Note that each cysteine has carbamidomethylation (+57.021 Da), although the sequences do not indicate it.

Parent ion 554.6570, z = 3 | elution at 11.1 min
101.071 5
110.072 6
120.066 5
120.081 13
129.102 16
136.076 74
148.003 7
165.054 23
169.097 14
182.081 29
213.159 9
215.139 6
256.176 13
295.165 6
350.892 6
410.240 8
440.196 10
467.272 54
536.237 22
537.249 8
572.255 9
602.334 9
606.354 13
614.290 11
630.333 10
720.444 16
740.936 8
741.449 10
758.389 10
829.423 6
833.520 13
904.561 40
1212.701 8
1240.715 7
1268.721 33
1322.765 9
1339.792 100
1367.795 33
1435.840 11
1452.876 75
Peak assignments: 182.081 -> y1+ +Y, 295.165 -> y2+ +L, 720.444 -> y6+, 833.520 -> y7+ +L, 904.561 -> y8+ +A, 256.176 -> b2+ +RV, 467.272 -> b4+ +PN, 630.333 -> b5+ +Y, 758.389 -> b6+ +Q, 829.423 -> b7+ +A, 606.354 -> b10++ +LLR, 1268.721 -> b11+ +G, 1367.795 -> b12+ +V, 740.936 -> b13++ +L, 120.081 -> b2-NH3++, 1339.792 -> a12+, 213.159 -> internal-VL, 101.071 -> Q immonium, 136.076 -> Y immonium
Assignment: RVPNYQALLRGVLY, confident
Modifications: none | Explained intensity: 63% | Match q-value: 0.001 | Protein: Collagen alpha-1(VI) chain (Col6a1, Q04857) | Protein's organism: Mus musculus | Measured neutral mass: 1660.949 Da | Residues whose order the peaks leave open: R1-V2, P3-N4, L9-R10

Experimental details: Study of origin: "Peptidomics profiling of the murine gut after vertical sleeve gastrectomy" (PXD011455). Origin (species): Mus musculus. The sample: extract: 80% acetonitrile supernatant, HLB solid phase extraction, reduced and alkylated peptides. Which protease was used? None; the peptides were measured undigested. The instrument in this experiment was Q Exactive.